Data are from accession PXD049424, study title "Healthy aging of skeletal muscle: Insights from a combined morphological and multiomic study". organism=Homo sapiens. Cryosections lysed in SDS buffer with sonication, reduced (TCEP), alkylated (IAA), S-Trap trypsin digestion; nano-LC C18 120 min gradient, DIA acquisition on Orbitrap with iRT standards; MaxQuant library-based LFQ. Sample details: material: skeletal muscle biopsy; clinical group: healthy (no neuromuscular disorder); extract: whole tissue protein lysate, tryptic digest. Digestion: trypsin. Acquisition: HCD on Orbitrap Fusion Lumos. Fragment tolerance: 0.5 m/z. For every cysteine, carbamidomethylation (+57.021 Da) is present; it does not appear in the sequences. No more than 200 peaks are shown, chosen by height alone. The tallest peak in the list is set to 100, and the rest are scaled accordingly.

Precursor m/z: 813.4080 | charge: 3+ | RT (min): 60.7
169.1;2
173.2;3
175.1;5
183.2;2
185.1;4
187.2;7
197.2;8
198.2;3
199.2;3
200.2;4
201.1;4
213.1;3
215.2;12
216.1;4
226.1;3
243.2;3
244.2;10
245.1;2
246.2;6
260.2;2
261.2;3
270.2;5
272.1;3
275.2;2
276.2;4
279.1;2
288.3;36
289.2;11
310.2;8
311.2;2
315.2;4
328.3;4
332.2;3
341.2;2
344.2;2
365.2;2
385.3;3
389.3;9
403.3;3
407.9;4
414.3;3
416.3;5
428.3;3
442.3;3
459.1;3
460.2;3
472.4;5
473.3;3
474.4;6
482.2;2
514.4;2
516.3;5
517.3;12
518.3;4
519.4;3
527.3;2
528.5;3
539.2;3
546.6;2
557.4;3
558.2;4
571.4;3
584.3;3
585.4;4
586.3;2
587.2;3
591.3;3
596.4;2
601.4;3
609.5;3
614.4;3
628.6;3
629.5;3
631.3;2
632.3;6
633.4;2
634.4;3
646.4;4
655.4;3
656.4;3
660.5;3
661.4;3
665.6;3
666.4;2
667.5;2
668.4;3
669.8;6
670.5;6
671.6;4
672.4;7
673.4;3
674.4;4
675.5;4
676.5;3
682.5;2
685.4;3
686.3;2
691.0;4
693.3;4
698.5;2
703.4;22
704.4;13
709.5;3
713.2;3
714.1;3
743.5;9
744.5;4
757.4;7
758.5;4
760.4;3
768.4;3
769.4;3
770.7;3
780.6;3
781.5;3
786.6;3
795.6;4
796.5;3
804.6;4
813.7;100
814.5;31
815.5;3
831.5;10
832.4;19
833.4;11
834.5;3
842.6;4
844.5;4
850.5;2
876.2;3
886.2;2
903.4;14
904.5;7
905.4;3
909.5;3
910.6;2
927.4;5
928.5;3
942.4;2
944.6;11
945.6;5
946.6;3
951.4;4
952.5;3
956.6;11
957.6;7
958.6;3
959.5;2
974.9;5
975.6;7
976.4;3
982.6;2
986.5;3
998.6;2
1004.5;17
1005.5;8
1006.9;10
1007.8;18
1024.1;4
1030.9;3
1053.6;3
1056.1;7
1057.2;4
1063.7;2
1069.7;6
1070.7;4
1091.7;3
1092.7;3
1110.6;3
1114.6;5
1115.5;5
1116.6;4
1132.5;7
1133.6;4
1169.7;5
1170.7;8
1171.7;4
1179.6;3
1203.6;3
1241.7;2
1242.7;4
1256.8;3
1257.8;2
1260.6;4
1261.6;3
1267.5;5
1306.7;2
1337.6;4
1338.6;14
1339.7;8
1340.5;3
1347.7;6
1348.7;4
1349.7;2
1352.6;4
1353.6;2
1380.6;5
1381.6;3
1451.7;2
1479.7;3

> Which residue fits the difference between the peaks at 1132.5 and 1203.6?
The residue matching the gap of 71.1 is alanine (A), residue mass 71.0.

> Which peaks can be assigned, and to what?
275.2 (y3), 332.2 (y4), 389.3 (y5), 460.2 (y6), 517.3 (y7), 646.4 (y8), 832.4 (y10), 903.4 (y11), 1004.5 (y12), 1132.5 (y13), 1203.6 (y14), 1260.6 (y15), 1347.7 (y16), 674.4 (y16^2+), 804.6 (y18^2+), 632.3 (b6), 831.5 (b8), 416.3 (b8^2+), 944.6 (b9), 1306.7 (b13), 768.4 (b15^2+), 200.2 (y2-H2O), 315.2 (y4-NH3), 442.3 (y6-H2O), 986.5 (y12-H2O), 272.1 (b3-H2O), 614.4 (b6-H2O), 703.4 (y9 or b7), 518.3 (y7 isotope), 633.4 (b6 isotope), 833.4 (y10 isotope), 904.5 (y11 isotope), 945.6 (b9 isotope), 1005.5 (y12 isotope), 1133.6 (y13 isotope), 1261.6 (y15 isotope), 1348.7 (y16 isotope)

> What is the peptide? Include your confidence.
SAMKTLAQLFSGAQTAEGEGAGGGAK
Posterior probability: 99%

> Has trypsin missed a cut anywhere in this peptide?
Missed cleavages: 1; C-terminal to K4.

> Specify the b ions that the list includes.
b6, b8, b9, b13 and b15.